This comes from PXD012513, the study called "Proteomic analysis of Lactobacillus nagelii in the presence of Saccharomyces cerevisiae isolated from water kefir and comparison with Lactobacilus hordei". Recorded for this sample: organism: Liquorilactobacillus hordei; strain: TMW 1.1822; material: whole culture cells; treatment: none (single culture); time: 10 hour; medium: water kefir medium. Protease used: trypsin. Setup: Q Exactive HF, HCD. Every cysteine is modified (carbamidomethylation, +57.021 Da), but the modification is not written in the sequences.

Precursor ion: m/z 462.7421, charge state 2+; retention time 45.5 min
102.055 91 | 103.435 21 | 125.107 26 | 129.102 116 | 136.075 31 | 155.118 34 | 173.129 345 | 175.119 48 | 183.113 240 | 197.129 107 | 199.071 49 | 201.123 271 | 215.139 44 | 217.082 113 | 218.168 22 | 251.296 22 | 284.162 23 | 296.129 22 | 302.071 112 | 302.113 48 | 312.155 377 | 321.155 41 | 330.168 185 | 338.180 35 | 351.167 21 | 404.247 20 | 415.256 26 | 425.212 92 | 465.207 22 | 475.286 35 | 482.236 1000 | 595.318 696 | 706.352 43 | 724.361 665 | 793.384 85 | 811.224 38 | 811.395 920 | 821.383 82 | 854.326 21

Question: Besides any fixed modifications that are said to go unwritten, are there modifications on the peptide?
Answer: The answer is no.

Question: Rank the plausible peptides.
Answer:
* LSEIGSYR | firm

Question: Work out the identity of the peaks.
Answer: {"175.119": "y1", "338.180": "y2", "425.212": "y3", "482.236": "y4", "595.318": "y5", "724.361": "y6", "811.395": "y7", "201.123": "b2", "330.168": "b3", "321.155": "y2-NH3", "465.207": "y4-NH3", "706.352": "y6-H2O", "793.384": "y7-H2O", "183.113": "b2-H2O", "312.155": "b3-H2O", "173.129": "a2", "199.071": "internal SE-H2O", "217.082": "internal SE", "102.055": "immonium E", "136.075": "immonium Y"}